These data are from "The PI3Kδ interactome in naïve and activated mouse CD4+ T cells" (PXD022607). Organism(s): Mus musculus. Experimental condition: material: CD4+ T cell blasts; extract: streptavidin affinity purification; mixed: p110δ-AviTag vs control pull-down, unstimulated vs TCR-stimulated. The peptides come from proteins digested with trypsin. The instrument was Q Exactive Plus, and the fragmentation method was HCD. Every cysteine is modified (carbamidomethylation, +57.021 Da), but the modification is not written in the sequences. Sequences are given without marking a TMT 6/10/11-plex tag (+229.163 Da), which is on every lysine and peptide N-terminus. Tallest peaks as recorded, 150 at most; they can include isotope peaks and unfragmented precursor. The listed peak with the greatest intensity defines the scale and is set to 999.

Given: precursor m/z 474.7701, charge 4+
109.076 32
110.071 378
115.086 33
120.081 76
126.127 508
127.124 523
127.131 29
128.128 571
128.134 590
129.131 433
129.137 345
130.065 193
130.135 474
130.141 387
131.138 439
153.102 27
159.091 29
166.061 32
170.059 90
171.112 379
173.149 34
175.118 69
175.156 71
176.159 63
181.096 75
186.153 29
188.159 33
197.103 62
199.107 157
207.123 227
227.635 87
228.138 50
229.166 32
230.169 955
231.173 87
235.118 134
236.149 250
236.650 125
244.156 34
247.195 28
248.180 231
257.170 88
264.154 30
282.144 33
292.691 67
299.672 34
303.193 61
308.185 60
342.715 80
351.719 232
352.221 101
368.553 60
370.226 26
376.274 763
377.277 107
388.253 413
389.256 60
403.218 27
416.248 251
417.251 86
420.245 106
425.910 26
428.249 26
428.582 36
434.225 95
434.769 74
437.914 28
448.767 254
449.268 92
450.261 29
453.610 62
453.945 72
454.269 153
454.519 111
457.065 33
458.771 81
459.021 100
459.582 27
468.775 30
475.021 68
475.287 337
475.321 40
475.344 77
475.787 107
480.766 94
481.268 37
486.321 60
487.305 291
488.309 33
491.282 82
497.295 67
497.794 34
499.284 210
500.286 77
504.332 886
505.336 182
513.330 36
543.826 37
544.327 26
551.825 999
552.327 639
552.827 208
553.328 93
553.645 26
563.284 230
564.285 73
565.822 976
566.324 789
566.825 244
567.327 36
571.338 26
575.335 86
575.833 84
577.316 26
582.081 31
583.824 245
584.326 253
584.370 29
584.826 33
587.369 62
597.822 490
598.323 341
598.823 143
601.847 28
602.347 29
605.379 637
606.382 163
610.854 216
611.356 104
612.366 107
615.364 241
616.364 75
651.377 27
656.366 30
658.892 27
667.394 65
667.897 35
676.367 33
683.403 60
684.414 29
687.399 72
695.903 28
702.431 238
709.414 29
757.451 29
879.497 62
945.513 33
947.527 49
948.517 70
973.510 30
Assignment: WM[+15.9949]LAGRPHPTQK
How sure: 99%
Not ruled out: nothing close
Calculated mass: 1895.0606 Da | Share of listed intensity explained: 60% | Organism: Mus musculus | Stretches of unproven order: G5-R6
Explained peaks: 376.274 [y1], 504.332 [y2], 605.379 [y3], 303.193 [y3(2+)], 702.431 [y4], 351.719 [y4(2+)], 420.245 [y5(2+)], 468.775 [y6(2+)], 575.335 [y8(2+)], 610.854 [y9(2+)], 667.394 [y10(2+)], 416.248 [b1], 563.284 [b2], 676.367 [b3], 480.766 [b6(2+)], 597.822 [b8(2+)], 486.321 [y2-H2O], 487.305 [y2-NH3], 244.156 [y2-NH3(2+)], 587.369 [y3-H2O], 342.715 [y4-H2O(2+)], 601.847 [y9-H2O(2+)], 499.284 [b2-CH4SO], 612.366 [b3-CH4SO], 683.403 [b4-CH4SO], 388.253 [a1], 458.771 [precursor-CH4SO(4+)], 171.112 [int(PT-CO)], 181.096 [int(PT-H2O)], 199.107 [int(PT)], 207.123 [int(PH-CO)], 235.118 [int(PH)], 110.071 [Imm-H], 159.091 [Imm-W], 230.169 [whole tag], 126.127 [tag reporter], 127.124 [tag reporter], 127.131 [tag reporter], 128.128 [tag reporter], 128.134 [tag reporter], 129.131 [tag reporter], 129.137 [tag reporter], 130.135 [tag reporter], 130.141 [tag reporter], 131.138 [tag reporter], 231.173 [whole tag 13C], 352.221 [y4(2+) 13C], 377.277 [y1 13C], 389.256 [a1 13C], 417.251 [b1 13C], 459.021 [precursor-CH4SO(4+) 13C], 481.268 [b6(2+) 13C], 488.309 [y2-NH3 13C], 500.286 [b2-CH4SO 13C], 505.336 [y2 13C], 564.285 [b2 13C], 575.833 [y8(2+) 13C], 598.323 [b8(2+) 13C], 598.823 [b8(2+) 13C2], 602.347 [y9-H2O(2+) 13C], 606.382 [y3 13C], 611.356 [y9(2+) 13C], 667.897 [y10(2+) 13C]